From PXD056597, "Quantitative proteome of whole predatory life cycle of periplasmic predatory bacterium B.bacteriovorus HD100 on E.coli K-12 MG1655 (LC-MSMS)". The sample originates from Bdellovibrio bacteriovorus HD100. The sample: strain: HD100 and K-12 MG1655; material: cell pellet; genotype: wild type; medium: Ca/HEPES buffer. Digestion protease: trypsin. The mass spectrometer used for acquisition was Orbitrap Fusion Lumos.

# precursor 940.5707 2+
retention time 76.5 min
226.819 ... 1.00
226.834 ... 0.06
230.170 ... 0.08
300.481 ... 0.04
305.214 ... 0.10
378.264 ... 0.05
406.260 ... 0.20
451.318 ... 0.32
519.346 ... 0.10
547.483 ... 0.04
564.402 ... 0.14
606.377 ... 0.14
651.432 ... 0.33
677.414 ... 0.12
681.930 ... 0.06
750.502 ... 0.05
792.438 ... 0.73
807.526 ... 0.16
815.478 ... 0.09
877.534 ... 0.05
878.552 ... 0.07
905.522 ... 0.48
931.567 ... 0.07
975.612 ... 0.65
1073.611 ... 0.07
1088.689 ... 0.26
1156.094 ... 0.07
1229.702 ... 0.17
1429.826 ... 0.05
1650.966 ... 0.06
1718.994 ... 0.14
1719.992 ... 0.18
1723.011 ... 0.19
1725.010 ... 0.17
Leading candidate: (+304.21)-TLSADLPAGVSLK(+304.21) 0.99
PTMs: a TMTpro tag on the N-terminus and a TMTpro tag on K13; Mass error: -0.4 ppm; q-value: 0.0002; Protein: Transport protein involved in the [Fe-S] cluster assembly (sufD, Q6MRA4); Residues: 96-108; Protein's organism: Bdellovibrio bacteriovorus; Precursor neutral mass: 1879.127 Da; Order not fixed by the main ion series: none
Fragment assignments: 451.318 y1, 564.402 y2, 651.432 y3, 750.502 y4, 807.526 y5, 878.552 y6, 975.612 y7, 1088.689 y8, 406.260 b1, 519.346 b2, 606.377 b3, 677.414 b4, 792.438 b5, 905.522 b6, 1073.611 b8, 1229.702 b10, 1429.826 b12, 378.264 a1, 931.567 precursor-18(2+), 305.214 cleaved tag